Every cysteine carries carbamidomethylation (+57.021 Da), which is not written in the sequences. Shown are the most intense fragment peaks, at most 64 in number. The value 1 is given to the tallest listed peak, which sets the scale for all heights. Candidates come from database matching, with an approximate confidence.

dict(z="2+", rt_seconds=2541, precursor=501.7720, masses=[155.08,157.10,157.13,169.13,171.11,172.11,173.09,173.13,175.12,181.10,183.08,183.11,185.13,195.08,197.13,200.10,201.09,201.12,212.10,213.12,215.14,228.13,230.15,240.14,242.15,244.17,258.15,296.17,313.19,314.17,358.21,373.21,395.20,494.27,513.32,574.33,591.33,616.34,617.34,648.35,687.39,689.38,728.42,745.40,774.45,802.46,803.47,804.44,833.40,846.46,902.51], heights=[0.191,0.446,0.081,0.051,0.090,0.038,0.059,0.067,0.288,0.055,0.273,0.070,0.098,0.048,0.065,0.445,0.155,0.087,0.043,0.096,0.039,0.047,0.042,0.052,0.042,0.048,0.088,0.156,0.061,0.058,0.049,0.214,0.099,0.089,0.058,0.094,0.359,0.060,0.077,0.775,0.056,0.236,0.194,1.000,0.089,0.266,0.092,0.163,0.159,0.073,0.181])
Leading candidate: GVTPGPVGYR, 99%
Modifications: none | Theoretical neutral mass: 1001.5294 Da | Precursor error: +0.0 ppm
Identified fragments:
y1 +R: 175.12
y3 +GY: 395.20
y4 +V: 494.27
y5 +P: 591.33
y5²⁺: 296.17
y6 +G: 648.35
y7 +P: 745.40
y7²⁺: 373.21
y8 +T: 846.46
b2 +GV: 157.10
b3 +T: 258.15
b3-H2O: 240.14
a3: 230.15
int. PG: 155.08
int. PV-CO: 169.13
int. VT-CO: 173.13
int. VT-H2O: 183.11
int. PV: 197.13
int. VT: 201.12

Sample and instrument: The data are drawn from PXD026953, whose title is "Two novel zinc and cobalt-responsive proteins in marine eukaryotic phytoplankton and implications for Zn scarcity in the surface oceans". Log-phase biomass pooled from duplicate cultures; SDS/HEPES lysis, DTT/iodoacetamide, magnetic bead (SP3-like) cleanup, overnight trypsin digestion; reverse-phase LC-MS/MS on a Q Exactive, technical triplicate injections, spectral counting. Conditions of this sample: organism: Thalassiosira pseudonana; strain: CCMP1335; material: whole cells; treatment: cobalt added (no zinc); time: log phase; medium: EDTA-buffered trace metal seawater medium. Digestion of the proteins employed trypsin. Instrument | Q Exactive.